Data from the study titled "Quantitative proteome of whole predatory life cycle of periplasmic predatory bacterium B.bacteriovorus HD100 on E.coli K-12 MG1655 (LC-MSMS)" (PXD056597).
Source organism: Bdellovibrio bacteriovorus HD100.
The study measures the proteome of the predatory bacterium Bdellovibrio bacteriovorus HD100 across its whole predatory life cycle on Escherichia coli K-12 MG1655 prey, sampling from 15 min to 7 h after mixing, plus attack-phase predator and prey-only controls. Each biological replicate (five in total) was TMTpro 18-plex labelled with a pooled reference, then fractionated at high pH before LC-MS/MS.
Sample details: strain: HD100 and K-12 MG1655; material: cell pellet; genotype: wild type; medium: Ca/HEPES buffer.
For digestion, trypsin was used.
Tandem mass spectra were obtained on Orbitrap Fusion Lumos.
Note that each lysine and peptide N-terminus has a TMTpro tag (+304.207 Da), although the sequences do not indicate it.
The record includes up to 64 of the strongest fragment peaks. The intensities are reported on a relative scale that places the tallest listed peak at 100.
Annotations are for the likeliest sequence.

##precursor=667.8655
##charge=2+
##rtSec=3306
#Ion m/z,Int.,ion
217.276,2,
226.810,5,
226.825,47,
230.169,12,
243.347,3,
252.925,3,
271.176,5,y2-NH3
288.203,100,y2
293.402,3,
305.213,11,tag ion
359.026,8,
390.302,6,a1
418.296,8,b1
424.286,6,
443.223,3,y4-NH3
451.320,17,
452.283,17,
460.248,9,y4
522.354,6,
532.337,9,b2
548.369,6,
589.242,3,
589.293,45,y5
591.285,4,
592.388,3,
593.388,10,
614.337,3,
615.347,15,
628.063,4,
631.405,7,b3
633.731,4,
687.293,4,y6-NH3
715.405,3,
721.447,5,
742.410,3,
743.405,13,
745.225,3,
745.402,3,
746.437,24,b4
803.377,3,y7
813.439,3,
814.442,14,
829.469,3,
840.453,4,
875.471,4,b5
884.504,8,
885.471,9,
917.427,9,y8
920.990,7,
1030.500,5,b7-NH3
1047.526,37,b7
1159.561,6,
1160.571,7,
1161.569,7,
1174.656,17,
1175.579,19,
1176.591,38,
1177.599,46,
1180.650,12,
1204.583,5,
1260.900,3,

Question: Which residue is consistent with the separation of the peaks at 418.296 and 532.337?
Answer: Delta = 114.041; match: asparagine (N) (residue mass 114.043).

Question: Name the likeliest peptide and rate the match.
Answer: LNVDEGDLR
ID confidence: confident, 99%

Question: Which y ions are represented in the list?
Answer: y2, y4, y5, y7 and y8.

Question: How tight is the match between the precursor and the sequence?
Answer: The calculated m/z comes out at 667.8654, for an error of +0.2 ppm.

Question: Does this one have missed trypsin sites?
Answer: Missed sites: 0.

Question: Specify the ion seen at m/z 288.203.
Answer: m/z 288.203 is due to y2, that is, the last 2 residues (LR), charge 1+.